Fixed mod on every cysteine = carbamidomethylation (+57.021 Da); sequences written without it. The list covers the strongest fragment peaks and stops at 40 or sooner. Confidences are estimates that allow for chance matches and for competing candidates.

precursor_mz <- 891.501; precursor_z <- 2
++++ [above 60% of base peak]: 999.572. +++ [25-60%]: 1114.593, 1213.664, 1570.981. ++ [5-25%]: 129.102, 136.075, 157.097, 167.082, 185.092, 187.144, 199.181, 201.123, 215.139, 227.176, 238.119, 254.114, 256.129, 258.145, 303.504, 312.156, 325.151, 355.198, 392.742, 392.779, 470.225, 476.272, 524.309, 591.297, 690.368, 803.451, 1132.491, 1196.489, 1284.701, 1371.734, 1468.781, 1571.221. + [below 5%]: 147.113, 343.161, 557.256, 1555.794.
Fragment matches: y1-H2O at 129.102, y1 at 147.113, SP-CO internal at 157.097, SP-H2O internal at 167.082, SP internal at 185.092, a2 at 199.181, LS internal at 201.123, b2 at 227.176, PSA-H2O internal at 238.119, PSA internal at 256.129, y2-H2O at 258.145, VDP internal at 312.156, SPSA internal at 343.161, PSAV internal at 355.198, PSAVD internal at 470.225, y4 at 476.272, PVIVD internal at 524.309, y5 at 591.297, y6 at 690.368, y7 at 803.451, y9 at 999.572, y10 at 1114.593, y11 at 1213.664, y12 at 1284.701, y13 at 1371.734, y14 at 1468.781
Sequences that fit:
  LLSPSAVDPVIVDSIEK [99%]
PTMs: none
Theoretical neutral mass: 1780.9822 Da
Cleavages seen: 12 of 16
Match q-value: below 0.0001
Precursor neutral mass: 1780.987 Da
Residues the ladder does not order: P9-V10, S14-E16

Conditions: The specimen is from Schistosoma mansoni. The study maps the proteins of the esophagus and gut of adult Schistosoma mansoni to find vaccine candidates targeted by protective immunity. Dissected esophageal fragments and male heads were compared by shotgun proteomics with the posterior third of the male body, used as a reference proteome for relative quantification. Experimental condition: material: esophageal fragment; time: adult, 45 days after mouse infection. Protease for the digest: trypsin.